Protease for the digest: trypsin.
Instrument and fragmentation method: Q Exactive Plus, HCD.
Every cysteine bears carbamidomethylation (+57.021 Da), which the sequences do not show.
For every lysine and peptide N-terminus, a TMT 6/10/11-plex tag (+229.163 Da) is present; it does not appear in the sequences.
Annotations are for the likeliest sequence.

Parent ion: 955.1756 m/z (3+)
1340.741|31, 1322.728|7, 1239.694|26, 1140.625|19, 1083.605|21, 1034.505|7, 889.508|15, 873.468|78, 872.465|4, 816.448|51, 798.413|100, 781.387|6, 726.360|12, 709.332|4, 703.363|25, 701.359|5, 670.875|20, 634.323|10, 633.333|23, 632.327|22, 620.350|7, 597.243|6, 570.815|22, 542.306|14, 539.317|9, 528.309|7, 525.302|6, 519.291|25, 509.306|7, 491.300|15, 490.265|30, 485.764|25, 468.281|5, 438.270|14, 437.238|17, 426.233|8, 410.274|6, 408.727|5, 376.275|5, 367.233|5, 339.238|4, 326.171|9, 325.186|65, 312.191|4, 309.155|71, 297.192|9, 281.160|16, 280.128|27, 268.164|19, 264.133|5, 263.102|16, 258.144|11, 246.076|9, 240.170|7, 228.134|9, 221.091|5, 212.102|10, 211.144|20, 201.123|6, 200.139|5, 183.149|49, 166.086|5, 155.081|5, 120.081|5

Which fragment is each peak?
y7 = 798.413, b7 = 873.468, internal PPN = 309.155, internal PIN = 325.186, b6 = 816.448, internal PL-CO = 183.149, b12 = 1340.741, y4 = 490.265, y2 = 280.128, b11 = 1239.694, b5 = 703.363, internal PPNPI = 519.291, internal PPNPIN = 633.333, b4 = 632.327, b9 = 1083.605, internal PL = 211.144, b10 = 1140.625, internal LGP = 268.164, y2-NH3 = 263.102, internal PINI = 438.270, internal GVT = 258.144, internal PN = 212.102, internal IN = 228.134, internal TPIN = 426.233, b12-H2O = 1322.728, internal PINIA = 509.306, internal VT = 201.123, y7-NH3 = 781.387, internal PLGVT = 468.281, y6 = 701.359, internal GP = 155.081, imm. F = 120.081, internal IN-CO = 200.139, internal PLGV = 367.233, y1 = 166.086, internal TPI = 312.191

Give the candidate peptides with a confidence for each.
GVMDALGPLGVTPINIAGCPPNPINF, high

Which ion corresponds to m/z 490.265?
The ion y4 gives the peak at m/z 490.265; it corresponds to the last 4 residues (PINF), charge 1+.

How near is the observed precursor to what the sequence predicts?
We calculate m/z 955.1731, so the error is +2.6 ppm.

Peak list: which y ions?
y1, y2, y4, y6 and y7.

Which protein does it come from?
cytochrome-c3 hydrogenase (DQK91_07030, A0A6P1ZIM3), residues 180 to 205.